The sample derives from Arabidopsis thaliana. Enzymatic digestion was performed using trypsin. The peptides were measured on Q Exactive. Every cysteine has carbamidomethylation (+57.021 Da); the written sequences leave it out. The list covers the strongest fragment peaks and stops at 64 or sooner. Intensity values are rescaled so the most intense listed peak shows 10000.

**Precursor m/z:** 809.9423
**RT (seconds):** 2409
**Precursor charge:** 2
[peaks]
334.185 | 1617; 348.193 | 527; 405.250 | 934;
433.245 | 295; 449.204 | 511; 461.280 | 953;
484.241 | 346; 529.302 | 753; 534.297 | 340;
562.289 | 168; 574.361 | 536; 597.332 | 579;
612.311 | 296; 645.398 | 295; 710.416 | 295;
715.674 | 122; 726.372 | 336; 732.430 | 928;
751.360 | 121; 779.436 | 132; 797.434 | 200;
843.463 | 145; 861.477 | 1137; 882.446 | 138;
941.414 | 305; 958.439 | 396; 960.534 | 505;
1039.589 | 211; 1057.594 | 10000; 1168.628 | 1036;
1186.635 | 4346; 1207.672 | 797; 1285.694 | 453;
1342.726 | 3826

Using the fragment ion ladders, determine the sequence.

The precursor has m/z 809.9423 and charge 2+, which gives a neutral mass of 1617.870 Da.

y ions: C-terminus first, starting mass water plus a proton (19.018):
y 348.193: +329.175 = a gap, left open
y 461.280: +113.087 = L/I
y 574.361: +113.081 = L/I
y 645.398: +71.037 = A
y 732.430: +87.032 = S
y 861.477: +129.047 = E
y 960.534: +99.057 = V
y 1057.594: +97.060 = P
y 1186.635: +129.041 = E
y 1285.694: +99.059 = V
y 1342.726: +57.032 = G
Going from the last y ion to the whole peptide (MH+): 276.15 = a gap, perhaps L/I + Y

Beginning at a proton (1.007), read the b ions from the N-terminus:
b 433.245: +432.238 = a gap, left open
b 562.289: +129.044 = E

These singly charged ions give only part of the sequence: <gap 276.15>GVEPVESALL<gap 329.175>. Read L as L or I.

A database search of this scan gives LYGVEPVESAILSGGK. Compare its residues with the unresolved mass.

276.15: LY, 276.147 by calculation
329.175: SGGK, 329.170 by calculation
Peptide mass: 1617.861 Da (calculated).

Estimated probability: 99%
Annotation: y4+ = 348.19; a4+ = 405.25; b4+ = 433.25; internal-YGVE = 449.20; y5+ = 461.28; internal-PVESA = 484.24; y11++ = 529.30; a5+ = 534.30; b5+ = 562.29; y6+ = 574.36; internal-PVESAI = 597.33; y7+ = 645.40; y8+ = 732.43; y9-H2O+ = 843.46; y9+ = 861.48; y10+ = 960.53; y11-H2O+ = 1039.59; y11+ = 1057.59; y12-H2O+ = 1168.63; y12+ = 1186.64; y13+ = 1285.69; y14+ = 1342.73